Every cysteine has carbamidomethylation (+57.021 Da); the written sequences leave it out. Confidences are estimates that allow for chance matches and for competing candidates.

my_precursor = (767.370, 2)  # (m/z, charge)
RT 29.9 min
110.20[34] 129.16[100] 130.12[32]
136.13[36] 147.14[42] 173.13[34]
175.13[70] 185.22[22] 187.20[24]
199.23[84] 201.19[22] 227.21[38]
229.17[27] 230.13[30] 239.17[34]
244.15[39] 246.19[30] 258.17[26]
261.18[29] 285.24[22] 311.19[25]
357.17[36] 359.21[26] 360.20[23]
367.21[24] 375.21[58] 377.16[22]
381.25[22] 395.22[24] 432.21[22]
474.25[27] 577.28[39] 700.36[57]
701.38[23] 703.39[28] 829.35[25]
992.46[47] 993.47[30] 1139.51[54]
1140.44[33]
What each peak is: 110.20: immonium H, 129.16: a2, 136.13: immonium Y, 175.13: y1, 230.13: a3, 258.17: b3, 357.17: y3-H2O, 367.21: a4, 375.21: y3, 377.16: b4-H2O, 395.22: b4, 700.36: y6, 701.38: y6 isotope, 829.35: y7, 992.46: y8, 993.47: y8 isotope, 1139.51: y9, 1140.44: y9 isotope
Peptide call: GVTHFYEPLDAER
Match probability: 0.98
PTMs: none
Calculated mass: 1532.7260 Da
Matched intensity: 51%
Cleavages seen: 7 of 12
Protein: tRNA pseudouridine synthase A (truA, P65845)
Residues the ladder does not order: G1-T3, P8-D10, A11-E12

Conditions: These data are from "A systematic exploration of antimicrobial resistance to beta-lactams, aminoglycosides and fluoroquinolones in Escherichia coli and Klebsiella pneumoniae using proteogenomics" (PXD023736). Derived from Escherichia coli. Sample conditions: material: cell pellet; medium: Mueller-Hinton II broth; time: overnight culture. Proteolytic enzyme: trypsin. Fragmentation was carried out by HCD, with Orbitrap Fusion Lumos as the instrument. Expect fragment mass errors of up to 0.5 m/z.